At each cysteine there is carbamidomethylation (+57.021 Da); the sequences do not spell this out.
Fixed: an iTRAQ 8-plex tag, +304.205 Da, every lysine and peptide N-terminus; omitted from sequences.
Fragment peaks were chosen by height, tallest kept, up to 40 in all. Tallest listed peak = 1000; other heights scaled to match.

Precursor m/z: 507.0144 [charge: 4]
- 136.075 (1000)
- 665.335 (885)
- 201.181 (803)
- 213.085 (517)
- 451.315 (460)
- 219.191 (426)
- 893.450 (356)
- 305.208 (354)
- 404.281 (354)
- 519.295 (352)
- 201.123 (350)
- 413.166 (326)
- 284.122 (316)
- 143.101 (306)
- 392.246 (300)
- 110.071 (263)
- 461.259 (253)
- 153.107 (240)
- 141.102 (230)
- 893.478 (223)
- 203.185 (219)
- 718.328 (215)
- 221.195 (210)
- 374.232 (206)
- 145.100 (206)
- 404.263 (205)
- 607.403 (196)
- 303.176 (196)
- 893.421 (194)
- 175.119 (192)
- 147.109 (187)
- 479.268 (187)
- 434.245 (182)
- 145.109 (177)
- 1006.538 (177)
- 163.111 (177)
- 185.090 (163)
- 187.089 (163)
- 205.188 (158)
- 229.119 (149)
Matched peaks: y1 +K at 451.315 | y3 +VG at 607.403 | b1 +S at 392.246 | b2 +S at 479.268 | b4 +AD at 665.335 | b6 +ID at 893.450 | b7 +L at 1006.538 | b2-H2O at 461.259 | PDA internal at 284.122 | PDAE internal at 413.166 | intact tag at 305.208
Best hit: SSADIDLPDAEVGK, 0.99
Monoisotopic mass: 2024.0887 Da | Mass error: -29.7 ppm | Matched intensity: 32% | Measured neutral mass: 2024.028 Da | Order not fixed by the main ion series: A3-D4, I5-D6, P8-E11, V12-G13

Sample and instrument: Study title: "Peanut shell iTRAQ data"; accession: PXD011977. The sample was sourced from Arachis hypogaea. Experimental condition: run type: fraction series; material: shell; extract: high-pH reversed-phase peptide fraction; itraq channels: mixed treatment conditions. Protein digestion was performed with trypsin. Measured on TripleTOF 5600.